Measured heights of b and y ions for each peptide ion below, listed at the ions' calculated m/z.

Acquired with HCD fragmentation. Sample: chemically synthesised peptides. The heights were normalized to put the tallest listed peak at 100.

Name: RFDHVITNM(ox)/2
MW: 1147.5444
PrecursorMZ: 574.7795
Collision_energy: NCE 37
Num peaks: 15
166.05 44 y1
278.63 31 b4^2
280.10 22 y2
304.18 3 b2
328.17 31 b5^2
381.14 9 y3
384.71 7 b6^2
419.20 59 b3
435.24 3 b7^2
494.23 2 y4
556.26 100 b4
655.33 60 b5
768.42 20 b6
869.46 5 b7
983.51 6 b8

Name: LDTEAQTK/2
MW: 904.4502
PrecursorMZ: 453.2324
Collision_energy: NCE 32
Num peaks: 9
147.11 15 y1
229.12 51 b2
248.16 24 y2
330.17 5 b3
376.22 16 y3
447.26 58 y4
576.30 30 y5
677.35 100 y6
792.37 90 y7

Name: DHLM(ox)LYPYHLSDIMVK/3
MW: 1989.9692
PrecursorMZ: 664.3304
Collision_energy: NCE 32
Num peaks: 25
147.11 69 y1
246.18 23 y2
253.09 100 b2
366.18 32 b3
377.22 15 y3
471.76 26 y8^2
490.31 18 y4
513.21 25 b4
553.29 5 y9^2
593.77 13 b9^2
601.82 19 y10^2
626.30 35 b5
683.35 21 y11^2
692.36 24 y6
693.83 7 b11^2
751.34 51 b12^2
789.36 36 b6
805.45 37 y7
807.88 24 b13^2
813.41 7 y13^2
873.40 6 b14^2
942.51 27 y8
1049.48 18 b8
1105.57 6 y9
1202.62 26 y10

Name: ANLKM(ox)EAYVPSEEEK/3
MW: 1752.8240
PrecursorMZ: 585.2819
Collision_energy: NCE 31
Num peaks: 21
147.11 3 y1
276.16 4 y2
352.18 2 b6^2
359.67 30 y6^2
387.69 4 b7^2
405.20 3 y3
409.20 1 y7^2
427.27 2 b4
469.23 2 b8^2
526.25 1 y9^2
534.24 4 y4
574.30 1 b5
621.27 10 y5
675.32 1 b12^2
703.34 4 b6
718.33 100 y6
774.38 12 b7
817.39 12 y7
937.44 18 b8
980.46 8 y8
1036.51 3 b9

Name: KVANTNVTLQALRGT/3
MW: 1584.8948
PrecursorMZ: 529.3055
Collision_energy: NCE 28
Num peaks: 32
120.07 3 y1
177.09 2 y2
228.17 2 b2
259.16 1 y5^2
299.21 3 b3
314.67 13 b6^2
323.19 9 y6^2
333.19 11 y3
364.21 8 b7^2
379.73 9 y7^2
413.25 3 b4
414.73 22 b8^2
430.25 2 y8^2
446.27 32 y4
471.27 3 b9^2
479.79 2 y9^2
514.30 5 b5
517.31 73 y5
535.30 2 b10^2
570.82 3 b11^2
627.36 5 b12^2
628.34 47 b6
645.37 100 y6
705.41 5 b13^2
727.41 28 b7
729.41 1 y14^2
733.93 1 b14^2
758.45 38 y7
828.46 26 b8
859.50 22 y8
941.54 9 b9
958.57 2 y9

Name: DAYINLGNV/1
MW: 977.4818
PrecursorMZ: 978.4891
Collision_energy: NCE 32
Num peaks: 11
187.07 9 b2
232.13 7 y2
289.15 8 y3
350.13 100 b3
402.23 6 y4
463.22 24 b4
516.28 6 y5
577.26 20 b5
629.36 2 y6
690.35 27 b6
747.37 2 b7

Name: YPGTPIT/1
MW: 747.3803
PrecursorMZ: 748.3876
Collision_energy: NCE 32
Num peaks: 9
233.15 9 y2
261.12 21 b2
318.14 20 b3
330.20 100 y3
419.19 69 b4
431.25 10 y4
516.25 4 b5
585.32 28 y6
629.33 20 b6

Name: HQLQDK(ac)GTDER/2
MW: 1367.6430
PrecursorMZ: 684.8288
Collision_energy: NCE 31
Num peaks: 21
175.12 14 y1
266.12 69 b2
304.16 82 y2
379.21 14 b3
419.19 3 y3
495.73 2 y8^2
507.27 8 b4
520.24 3 y4
577.26 19 y5
616.30 4 y10^2
622.29 15 b5
747.36 39 y6
792.40 7 b6
849.42 2 b7
862.39 22 y7
950.47 2 b8
990.45 30 y8
1065.50 24 b9
1103.53 100 y9
1194.54 3 b10
1231.59 32 y10